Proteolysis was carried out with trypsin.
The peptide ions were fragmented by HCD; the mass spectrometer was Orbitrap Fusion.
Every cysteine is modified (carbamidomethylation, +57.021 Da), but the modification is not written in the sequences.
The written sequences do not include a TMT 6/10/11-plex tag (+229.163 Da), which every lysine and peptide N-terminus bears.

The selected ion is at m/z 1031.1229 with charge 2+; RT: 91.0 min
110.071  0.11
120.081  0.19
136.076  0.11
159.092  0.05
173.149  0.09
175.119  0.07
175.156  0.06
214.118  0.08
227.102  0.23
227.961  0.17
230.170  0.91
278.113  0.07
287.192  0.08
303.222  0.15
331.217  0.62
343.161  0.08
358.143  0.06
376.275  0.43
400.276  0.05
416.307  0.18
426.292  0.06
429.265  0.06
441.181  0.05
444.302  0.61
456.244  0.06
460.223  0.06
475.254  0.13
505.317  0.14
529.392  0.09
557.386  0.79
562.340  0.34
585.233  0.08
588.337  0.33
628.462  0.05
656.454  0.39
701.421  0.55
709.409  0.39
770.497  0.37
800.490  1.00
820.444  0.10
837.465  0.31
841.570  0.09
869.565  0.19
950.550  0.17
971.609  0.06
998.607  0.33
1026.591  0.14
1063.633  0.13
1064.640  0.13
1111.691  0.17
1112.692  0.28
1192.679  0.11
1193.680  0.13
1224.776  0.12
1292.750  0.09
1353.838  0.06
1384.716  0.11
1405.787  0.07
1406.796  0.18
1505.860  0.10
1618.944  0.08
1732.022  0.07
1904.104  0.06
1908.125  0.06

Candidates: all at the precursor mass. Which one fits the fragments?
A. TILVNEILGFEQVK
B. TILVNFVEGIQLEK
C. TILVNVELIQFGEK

C, which is TILVNVELIQFGEK. Compare the matched b and y ions: 7 for A, 8 for B and 18 for C.

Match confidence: 0.99
Labelled peaks: 376.275: y1; 505.317: y2; 562.340: y3; 709.409: y4; 837.465: y5; 950.550: y6; 1063.633: y7; 1192.679: y8; 1405.787: y10; 331.217: b1; 444.302: b2; 557.386: b3; 656.454: b4; 770.497: b5; 869.565: b6; 998.607: b7; 1111.691: b8; 1224.776: b9; 820.444: y5-NH3; 426.292: b2-H2O; 303.222: a1; 416.307: a2; 529.392: a3; 628.462: a4; 841.570: a6; 214.118: VN internal; 343.161: NVE internal; 456.244: NVEL internal; 120.081: immonium F; 230.170: whole tag; 1064.640: y7 13C; 1193.680: y8 13C